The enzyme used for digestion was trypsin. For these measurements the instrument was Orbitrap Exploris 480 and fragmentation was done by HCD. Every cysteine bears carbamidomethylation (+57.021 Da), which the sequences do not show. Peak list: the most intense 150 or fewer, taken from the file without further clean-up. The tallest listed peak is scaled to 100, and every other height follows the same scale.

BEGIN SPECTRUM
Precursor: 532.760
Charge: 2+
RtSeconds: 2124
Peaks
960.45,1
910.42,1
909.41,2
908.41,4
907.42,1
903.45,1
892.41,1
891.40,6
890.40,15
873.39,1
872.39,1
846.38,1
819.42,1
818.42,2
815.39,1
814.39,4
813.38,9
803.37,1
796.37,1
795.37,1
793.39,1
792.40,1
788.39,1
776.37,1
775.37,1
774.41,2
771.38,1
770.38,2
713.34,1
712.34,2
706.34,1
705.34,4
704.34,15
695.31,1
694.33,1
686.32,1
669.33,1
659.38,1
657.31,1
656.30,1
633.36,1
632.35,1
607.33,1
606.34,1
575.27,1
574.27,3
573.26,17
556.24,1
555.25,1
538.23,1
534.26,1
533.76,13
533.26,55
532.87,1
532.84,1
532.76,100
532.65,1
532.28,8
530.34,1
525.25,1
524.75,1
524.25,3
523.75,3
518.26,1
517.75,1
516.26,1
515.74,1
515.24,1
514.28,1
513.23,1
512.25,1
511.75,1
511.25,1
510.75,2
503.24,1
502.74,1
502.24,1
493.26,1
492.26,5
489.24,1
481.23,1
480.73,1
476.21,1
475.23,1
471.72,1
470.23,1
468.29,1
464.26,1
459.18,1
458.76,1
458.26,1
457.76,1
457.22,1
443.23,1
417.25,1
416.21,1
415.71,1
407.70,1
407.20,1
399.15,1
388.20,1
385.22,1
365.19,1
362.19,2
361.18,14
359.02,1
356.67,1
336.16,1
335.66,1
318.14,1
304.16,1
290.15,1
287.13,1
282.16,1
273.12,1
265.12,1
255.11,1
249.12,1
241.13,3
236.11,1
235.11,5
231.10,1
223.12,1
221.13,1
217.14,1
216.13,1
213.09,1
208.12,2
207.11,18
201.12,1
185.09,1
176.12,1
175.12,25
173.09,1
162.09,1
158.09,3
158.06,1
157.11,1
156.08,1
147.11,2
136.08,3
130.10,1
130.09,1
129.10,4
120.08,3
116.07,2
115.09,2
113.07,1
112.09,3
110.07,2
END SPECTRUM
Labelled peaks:
112.09	R-NH3 immonium
120.08	F immonium
157.11	y1-H2O
158.09	y1-NH3
175.12	y1
176.12	y1 M+1
185.09	int PD-CO
207.11	a2
208.12	a2 M+1
213.09	int PD
221.13	int FT-CO
235.11	b2
236.11	b2 M+1
249.12	int FT
273.12	y2-NH3
287.13	y5++
290.15	y2
318.14	b3-H2O
336.16	b3
356.67	y6-NH3++
361.18	y3
362.19	y3 M+1
365.19	y6++
399.15	int PDAD
407.20	y7-NH3++
407.70	y7-NH3++ M+1
415.71	y7++
416.21	y7++ M+1
459.18	y4-NH3
464.26	a4
470.23	int TRPD
475.23	b4-NH3
476.21	y4
480.73	y8-NH3++
481.23	y8-NH3++ M+1
489.24	y8++
492.26	b4
493.26	b4 M+1
523.75	parent-H2O++
524.25	parent-H2O++ M+1
524.75	parent-H2O++ M+2
532.76	parent++
533.26	parent++ M+1
533.76	parent++ M+2
534.26	parent++ M+3
555.25	y5-H2O
556.24	y5-NH3
573.26	y5
574.27	y5 M+1
575.27	y5 M+2
686.32	b6-H2O
704.34	b6
705.34	b6 M+1
706.34	b6 M+2
712.34	y6-NH3
713.34	y6-NH3 M+1
775.37	b7
776.37	b7 M+1
813.38	y7-NH3
814.39	y7-NH3 M+1
815.39	y7-NH3 M+2
872.39	b8-H2O
873.39	b8-H2O M+1
890.40	b8
891.40	b8 M+1
892.41	b8 M+2
960.45	y8-NH3
Ranking:
- SFTRPDADR (prob. 99%)
Mods: none
Formula: C44H69N15O16
Monoisotopic mass: 1063.5047 Da
Explained intensity: 82%
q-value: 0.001
Peptide ends: one end was not made by the enzyme